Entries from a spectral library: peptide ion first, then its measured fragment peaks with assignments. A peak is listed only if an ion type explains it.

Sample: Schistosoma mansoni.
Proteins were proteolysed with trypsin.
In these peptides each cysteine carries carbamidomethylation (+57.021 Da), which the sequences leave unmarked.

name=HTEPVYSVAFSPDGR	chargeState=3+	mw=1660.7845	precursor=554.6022
Product m/z  I  assignment
120.081  100.00  imm. F
136.076  72.51  imm. Y
158.092  3.85  y1-NH3
169.133  4.41  PV-CO internal
175.119  22.49  y1
197.129  4.24  PV internal
213.087  3.87  PD internal
232.140  44.21  y2
239.114  4.36  b2
257.124  6.95  y5-H2O²⁺
368.157  10.61  b3
427.194  4.66  y4-NH3
444.221  14.71  y4
531.252  24.89  y5
564.278  34.86  b5
678.320  49.44  y6
727.343  10.59  b6
749.357  45.85  y7
796.364  40.45  b7-H2O
814.374  12.95  b7
848.424  3.61  y8
Probability: 0.99

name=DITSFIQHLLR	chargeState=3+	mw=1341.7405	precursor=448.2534
Product m/z  I  assignment
110.071  9.15  imm. H
120.081  49.63  imm. F
175.119  16.75  y1
201.123  100.00  a2
229.117  5.10  b2
269.677  3.02  y4²⁺
288.203  7.92  y2
318.144  10.83  TSF-H2O internal
336.154  4.23  TSF internal
379.208  4.94  IQH internal
401.287  11.79  y3
521.318  3.03  y4-NH3
538.345  26.90  y4
649.379  8.91  y5-NH3
666.403  39.65  y5
779.487  20.67  y6
926.557  9.82  y7
Probability: 0.99